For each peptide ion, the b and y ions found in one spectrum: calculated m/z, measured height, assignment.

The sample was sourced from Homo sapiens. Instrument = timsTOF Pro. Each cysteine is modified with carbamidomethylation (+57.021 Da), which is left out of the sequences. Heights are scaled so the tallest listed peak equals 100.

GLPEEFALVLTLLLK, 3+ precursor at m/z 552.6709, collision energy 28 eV
486.365	100	y4
526.251	61	b5
587.413	98	y5
673.319	73	b6
700.497	68	y6
743.450	78	y13++
744.356	17	b7
799.565	82	y7
857.440	51	b8
912.649	31	y8
1388.840	9	y12

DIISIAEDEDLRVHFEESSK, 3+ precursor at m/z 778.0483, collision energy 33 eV
229.118	40	b2
234.145	23	y2
321.177	18	y3
342.202	25	b3
429.234	19	b4
432.198	28	y7++
450.219	32	y4
542.318	29	b5
579.262	12	y5
613.356	21	b6
616.325	24	y10++
673.839	28	y11++
726.330	21	y6
738.360	18	y12++
795.873	29	y13++
803.907	30	b14++
857.425	11	b8
860.395	30	y14++
863.389	8	y7
895.913	63	y15++
952.455	35	y16++
995.971	69	y17++
1052.513	100	y18++
1231.643	9	y10

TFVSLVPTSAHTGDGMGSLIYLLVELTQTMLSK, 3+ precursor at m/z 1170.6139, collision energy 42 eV
478.269	45	y4
707.376	100	y6
808.423	59	y7
986.496	38	b20++
1124.570	48	b22++
1181.112	65	b23++

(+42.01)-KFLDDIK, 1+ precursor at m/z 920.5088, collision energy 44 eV
318.181	30	b2
431.265	43	b3
490.251	38	y4
603.335	100	y5
750.403	73	y6
774.403	20	b6

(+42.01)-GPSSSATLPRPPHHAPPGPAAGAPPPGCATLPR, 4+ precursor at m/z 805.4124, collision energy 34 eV
359.189	4	y6++
436.226	13	y8++
484.753	100	y9++
529.225	5	b6
568.798	37	y11++
632.827	10	y13++
743.357	6	b8
768.389	7	b15++
774.393	11	y7
793.909	8	y17++
842.435	10	y18++
871.445	15	y8
877.954	12	y19++
893.953	12	b18++
942.479	8	b19++
968.498	89	y9
977.998	13	b20++
996.511	10	b10
1042.027	47	b22++
1063.539	11	y22++
1065.551	2	y10
1077.546	8	b23++
1093.564	8	b11
1112.066	8	y23++
1126.072	17	b24++
1136.588	11	y11